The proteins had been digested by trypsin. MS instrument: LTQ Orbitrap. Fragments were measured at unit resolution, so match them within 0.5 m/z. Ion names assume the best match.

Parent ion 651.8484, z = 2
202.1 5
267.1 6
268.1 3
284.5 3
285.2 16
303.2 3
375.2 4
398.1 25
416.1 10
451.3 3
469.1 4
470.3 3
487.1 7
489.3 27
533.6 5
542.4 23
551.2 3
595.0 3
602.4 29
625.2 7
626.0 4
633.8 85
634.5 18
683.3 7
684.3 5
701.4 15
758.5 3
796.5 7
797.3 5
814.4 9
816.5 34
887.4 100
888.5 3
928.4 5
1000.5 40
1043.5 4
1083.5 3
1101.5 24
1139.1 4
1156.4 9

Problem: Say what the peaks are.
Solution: 375.2 y3 +DLK, 489.3 y4 +N, 816.5 y7 +DVI, 887.4 y8 +A, 1000.5 y9 +I, 1101.5 y10 +T, 551.2 y10 2+, 595.0 y11 2+ +S, 202.1 b2 +NS, 303.2 b3 +T, 416.1 b4 +I, 487.1 b5 +A, 814.4 b8 +DVI, 928.4 b9 +N, 1043.5 b10 +D, 1156.4 b11 +L, 1083.5 y10-H2O, 542.4 y10-H2O 2+, 285.2 b3-H2O, 398.1 b4-H2O, 469.1 b5-H2O, 796.5 b8-H2O, 602.4 y5 or b6, 701.4 y6 or b7, 888.5 y8 M+1

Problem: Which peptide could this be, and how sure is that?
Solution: NSTIADVINDLK (0.99)